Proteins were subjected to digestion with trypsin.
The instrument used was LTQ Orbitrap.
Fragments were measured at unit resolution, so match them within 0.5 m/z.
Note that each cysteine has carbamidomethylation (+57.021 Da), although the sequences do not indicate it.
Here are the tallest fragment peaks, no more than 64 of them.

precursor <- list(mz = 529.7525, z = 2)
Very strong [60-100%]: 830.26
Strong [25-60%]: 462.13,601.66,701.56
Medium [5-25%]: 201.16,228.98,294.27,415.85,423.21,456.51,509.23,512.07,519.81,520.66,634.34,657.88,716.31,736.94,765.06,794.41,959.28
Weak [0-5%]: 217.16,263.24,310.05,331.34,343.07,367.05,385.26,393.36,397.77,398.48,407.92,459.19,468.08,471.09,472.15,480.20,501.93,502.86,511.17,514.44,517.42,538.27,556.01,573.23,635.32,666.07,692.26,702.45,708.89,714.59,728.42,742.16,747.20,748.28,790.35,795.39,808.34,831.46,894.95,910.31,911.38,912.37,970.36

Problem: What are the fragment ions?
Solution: y6 at 830.26, p-H2O^2 at 520.66, b2 at 228.98, y5 at 716.31, y6^2 at 415.85, y7 at 959.28, b6 at 765.06, b6-H2O at 747.20, b3 at 343.07, b5 at 666.07

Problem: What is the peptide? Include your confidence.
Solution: VENCYVFK, 99%

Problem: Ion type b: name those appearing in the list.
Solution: b2, b3, b5 and b6.